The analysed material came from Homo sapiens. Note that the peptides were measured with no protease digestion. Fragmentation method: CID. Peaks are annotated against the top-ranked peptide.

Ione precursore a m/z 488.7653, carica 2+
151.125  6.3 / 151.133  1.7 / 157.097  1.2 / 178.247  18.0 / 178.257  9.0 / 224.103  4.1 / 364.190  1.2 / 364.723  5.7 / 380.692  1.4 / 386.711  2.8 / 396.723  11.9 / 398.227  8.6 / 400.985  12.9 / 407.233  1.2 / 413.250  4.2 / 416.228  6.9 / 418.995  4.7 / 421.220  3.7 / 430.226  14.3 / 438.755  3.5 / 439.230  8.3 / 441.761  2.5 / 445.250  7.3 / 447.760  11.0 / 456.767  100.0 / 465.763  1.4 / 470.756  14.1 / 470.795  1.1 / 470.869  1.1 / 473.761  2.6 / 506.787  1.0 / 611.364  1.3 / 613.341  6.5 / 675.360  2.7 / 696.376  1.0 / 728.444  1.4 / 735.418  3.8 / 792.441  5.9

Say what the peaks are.
157.097 -> a2 | 224.103 -> b3-H2O | 364.190 -> y3 | 364.723 -> y7-CH4SO 2+ | 380.692 -> b7 2+ | 396.723 -> y7 2+ | 413.250 -> y8-CH4SO 2+ | 421.220 -> b8-H2O 2+ | 430.226 -> b8 2+ | 445.250 -> y8 2+ | 456.767 -> precursor-CH4SO 2+ | 613.341 -> b6 | 696.376 -> b7-CH4SO | 728.444 -> y7-CH4SO | 735.418 -> y6 | 792.441 -> y7

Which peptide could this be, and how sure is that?
#1 SPGSRKM[+15.9949]VV | firm

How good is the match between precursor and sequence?
The m/z should be 488.7659 in theory, so the error is -1.1 ppm.

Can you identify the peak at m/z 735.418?
What appears at m/z 735.418 is y6, namely the last 6 residues (SRKMVV), charge 1+.

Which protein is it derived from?
Nuclear protein AMMECR1 (AMMECR1, Q9Y4X0), residues 118 to 126.

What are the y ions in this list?
y3, y6, y7 and y8.